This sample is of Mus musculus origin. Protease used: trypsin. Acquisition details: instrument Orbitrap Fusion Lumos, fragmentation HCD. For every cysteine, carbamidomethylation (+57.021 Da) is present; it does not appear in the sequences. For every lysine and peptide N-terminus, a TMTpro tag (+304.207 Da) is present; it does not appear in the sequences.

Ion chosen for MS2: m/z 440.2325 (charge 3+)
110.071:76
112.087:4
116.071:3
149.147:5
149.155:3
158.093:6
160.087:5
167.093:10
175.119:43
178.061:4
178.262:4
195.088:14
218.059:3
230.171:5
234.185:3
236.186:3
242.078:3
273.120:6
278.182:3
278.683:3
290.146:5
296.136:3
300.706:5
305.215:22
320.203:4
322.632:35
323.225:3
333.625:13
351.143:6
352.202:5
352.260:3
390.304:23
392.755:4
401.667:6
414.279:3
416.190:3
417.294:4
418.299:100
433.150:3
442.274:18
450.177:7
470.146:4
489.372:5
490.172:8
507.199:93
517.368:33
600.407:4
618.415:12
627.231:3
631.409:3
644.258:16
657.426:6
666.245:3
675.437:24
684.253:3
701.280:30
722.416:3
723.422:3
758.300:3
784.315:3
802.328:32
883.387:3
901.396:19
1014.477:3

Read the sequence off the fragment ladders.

Given a precursor m/z of 440.2325 and a charge of 3+, the neutral mass equals 1317.676 Da.

Series: y; read from: C-terminus; start: water plus a proton (19.018):
y1 175.119: +156.101 = R
y2 290.146: +115.027 = D
y3 450.177: +160.031 = C(+57.02)
y4 507.199: +57.022 = G
y5 644.258: +137.059 = H
y6 701.280: +57.022 = G
y7 802.328: +101.048 = T
y8 901.396: +99.068 = V
What is left from the last y ion to MH+: 417.29 = L/I with the terminal +304.21

b ions: N-terminus first, starting mass one proton (1.007):
b1 418.299: +417.292 = L/I with the terminal +304.21
b2 517.368: +99.069 = V
b3 618.415: +101.047 = T
b4 675.437: +57.022 = G

Matched peptide: LVTGHGCDR. Calculated mass: 1317.678 Da. Telling L from I takes more than these masses.

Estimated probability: 99%
Peak assignments:
- 110.071: immonium H
- 112.087: immonium R-17
- 158.093: y_1-17
- 167.093: int. GH-28
- 175.119: y_1
- 195.088: int. GH
- 218.059: int. GC
- 273.120: y_2-17
- 290.146: y_2
- 296.136: int. TGH
- 305.215: intact tag
- 322.632: y_5^2
- 351.143: y_6^2
- 390.304: a_1
- 401.667: y_7^2
- 418.299: b_1
- 433.150: y_3-17
- 450.177: y_3
- 470.146: int. HGCD
- 489.372: a_2
- 490.172: y_4-17
- 507.199: y_4
- 517.368: b_2
- 600.407: b_3-18
- 618.415: b_3
- 627.231: y_5-17
- 644.258: y_5
- 657.426: b_4-18
- 675.437: b_4
- 684.253: y_6-17
- 701.280: y_6
- 784.315: y_7-18
- 802.328: y_7
- 883.387: y_8-18
- 901.396: y_8